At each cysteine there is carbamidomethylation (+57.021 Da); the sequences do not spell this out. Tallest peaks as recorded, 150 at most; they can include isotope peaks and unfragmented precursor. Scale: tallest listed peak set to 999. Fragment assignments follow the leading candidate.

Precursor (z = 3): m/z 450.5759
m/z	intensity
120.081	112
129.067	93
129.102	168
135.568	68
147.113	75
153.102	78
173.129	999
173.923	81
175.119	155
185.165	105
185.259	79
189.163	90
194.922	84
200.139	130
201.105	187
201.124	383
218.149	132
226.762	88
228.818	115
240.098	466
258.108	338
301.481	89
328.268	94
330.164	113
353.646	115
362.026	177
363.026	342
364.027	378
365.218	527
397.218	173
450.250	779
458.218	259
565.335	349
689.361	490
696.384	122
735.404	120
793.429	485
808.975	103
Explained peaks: 147.113 [y1 +K] | 218.149 [y2 +A] | 365.218 [y3 +F] | 565.335 [y5 +TV] | 793.429 [y7 +PM] | 397.218 [y7 2+] | 201.124 [b2 +SL] | 330.164 [b3 +E] | 129.102 [y1-H2O] | 200.139 [y2-H2O] | 173.129 [a2] | 240.098 [int. EQ-H2O] | 258.108 [int. EQ] | 120.081 [imm F]
What it could be: {"SLEQVPMTVFAK": "99%"}
Modifications: none
Molecular formula: C61H100N14O18S
Theoretical neutral mass: 1348.7061 Da
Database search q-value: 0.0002
Observed mass: 1348.706 Da
Order not shown by the fragments: S1-L2, Q4-V5, P6-M7, T8-V9

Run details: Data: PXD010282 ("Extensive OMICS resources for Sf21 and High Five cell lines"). Species listed for the study: Spodoptera frugiperda and Trichoplusia ni. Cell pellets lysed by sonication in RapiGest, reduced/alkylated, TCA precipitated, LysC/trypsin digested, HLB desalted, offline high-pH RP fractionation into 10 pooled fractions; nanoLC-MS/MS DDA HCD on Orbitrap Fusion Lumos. Conditions of this sample: strain: High Five; material: cells; extract: tryptic peptides, high pH reversed-phase prefractionated; method: MaxQuant Andromeda peak list, HCD FTMS. Digestion of the proteins employed trypsin. Where isotope peaks gave a fragment's charge, it was converted to its singly charged m/z.